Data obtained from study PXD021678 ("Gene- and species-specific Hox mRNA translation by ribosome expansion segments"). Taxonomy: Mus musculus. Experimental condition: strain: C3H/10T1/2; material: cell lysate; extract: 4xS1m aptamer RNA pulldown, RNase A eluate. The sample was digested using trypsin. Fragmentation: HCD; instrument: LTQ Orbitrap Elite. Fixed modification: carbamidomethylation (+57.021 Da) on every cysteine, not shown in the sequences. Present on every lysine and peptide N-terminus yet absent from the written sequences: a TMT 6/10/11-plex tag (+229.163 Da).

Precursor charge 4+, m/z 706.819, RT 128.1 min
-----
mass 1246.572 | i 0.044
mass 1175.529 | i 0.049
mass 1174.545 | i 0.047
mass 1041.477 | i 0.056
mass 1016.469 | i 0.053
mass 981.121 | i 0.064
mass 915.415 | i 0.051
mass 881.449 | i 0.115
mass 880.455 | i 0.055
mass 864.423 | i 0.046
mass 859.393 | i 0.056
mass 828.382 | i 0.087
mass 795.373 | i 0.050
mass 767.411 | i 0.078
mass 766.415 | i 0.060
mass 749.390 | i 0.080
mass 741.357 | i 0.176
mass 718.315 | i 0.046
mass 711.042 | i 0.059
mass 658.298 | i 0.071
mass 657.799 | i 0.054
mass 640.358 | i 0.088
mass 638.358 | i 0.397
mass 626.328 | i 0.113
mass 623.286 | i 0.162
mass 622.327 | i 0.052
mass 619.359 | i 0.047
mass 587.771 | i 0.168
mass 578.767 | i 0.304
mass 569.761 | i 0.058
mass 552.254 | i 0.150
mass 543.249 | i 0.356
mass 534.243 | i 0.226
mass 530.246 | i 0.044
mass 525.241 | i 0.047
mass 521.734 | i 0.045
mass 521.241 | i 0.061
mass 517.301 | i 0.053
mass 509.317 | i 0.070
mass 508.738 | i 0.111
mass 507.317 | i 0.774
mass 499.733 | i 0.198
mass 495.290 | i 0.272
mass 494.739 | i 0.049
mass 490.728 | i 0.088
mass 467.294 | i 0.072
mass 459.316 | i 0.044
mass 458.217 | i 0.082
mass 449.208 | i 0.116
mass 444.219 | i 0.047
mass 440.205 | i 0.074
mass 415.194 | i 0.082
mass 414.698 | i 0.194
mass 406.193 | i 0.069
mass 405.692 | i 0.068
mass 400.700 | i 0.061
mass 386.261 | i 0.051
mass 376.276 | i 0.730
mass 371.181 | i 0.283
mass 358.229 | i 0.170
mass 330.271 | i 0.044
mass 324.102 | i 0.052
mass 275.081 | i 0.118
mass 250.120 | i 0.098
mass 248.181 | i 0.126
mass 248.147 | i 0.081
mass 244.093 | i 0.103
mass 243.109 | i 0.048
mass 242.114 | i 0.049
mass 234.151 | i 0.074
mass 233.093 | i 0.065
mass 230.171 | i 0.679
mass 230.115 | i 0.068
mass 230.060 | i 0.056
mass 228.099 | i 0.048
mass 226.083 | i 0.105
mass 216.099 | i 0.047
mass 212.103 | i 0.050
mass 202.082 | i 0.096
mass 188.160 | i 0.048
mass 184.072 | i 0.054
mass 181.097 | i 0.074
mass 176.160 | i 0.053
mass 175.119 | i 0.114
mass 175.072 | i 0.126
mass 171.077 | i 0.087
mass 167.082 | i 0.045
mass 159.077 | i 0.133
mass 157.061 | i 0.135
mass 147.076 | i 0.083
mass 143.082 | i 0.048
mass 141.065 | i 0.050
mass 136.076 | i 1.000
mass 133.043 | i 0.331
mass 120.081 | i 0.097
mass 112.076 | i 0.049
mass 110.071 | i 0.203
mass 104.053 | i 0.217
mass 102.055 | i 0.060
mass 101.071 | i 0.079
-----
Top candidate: QHMDSSTSAASSSNYCN(+0.98)QMMK
Assignment confidence: fairly high, 85%
Other candidates: QHMDSSTSAASSSNYCNQ(+0.98)MMK (very low, 10%)
Mods: deamidation on N17; Formula: C107[13C]8H184N30[15N]2O42S4; Monoisotopic mass: 2823.2338 Da; Organism: Bos taurus; Residues the ladder does not order: S11-Y15
Ion assignments under the best match: {"101.071": "Imm-Q", "104.053": "Imm-M", "110.071": "Imm-H", "133.043": "Imm-C(cam)", "136.076": "Imm-Y", "141.065": "SA-H2O internal", "143.082": "AA internal", "147.076": "SS-CO internal", "157.061": "SS-H2O internal", "159.077": "SA internal", "175.072": "SS internal", "184.072": "SN-H2O internal", "202.082": "SN internal", "212.103": "SAA-H2O internal", "216.099": "N(+0.98)Q-CO internal", "230.115": "SAA internal", "230.171": "whole tag", "244.093": "N(+0.98)Q internal", "248.147": "b2^2+", "324.102": "YC internal", "358.229": "b1", "371.181": "b4^2+", "376.276": "y1", "405.692": "b5-H2O^2+", "406.193": "b5-H2O^2+ 13C", "414.698": "b5^2+", "449.208": "b6-H2O^2+", "458.217": "b6^2+", "467.294": "a2", "495.290": "b2", "499.733": "b7-H2O^2+", "507.317": "y2", "508.738": "b7^2+", "521.241": "y6^2+", "543.249": "b8-H2O^2+", "552.254": "b8^2+", "578.767": "b9-H2O^2+", "587.771": "b9^2+", "623.286": "b10^2+", "626.328": "b3", "638.358": "y3", "657.799": "b11-H2O^2+", "658.298": "b11-NH3^2+", "741.357": "b4", "749.390": "y4-NH3", "766.415": "y4", "828.382": "b5", "864.423": "y5-NH3", "881.449": "y5", "915.415": "b6", "1016.469": "b7", "1041.477": "y6", "1174.545": "b9"}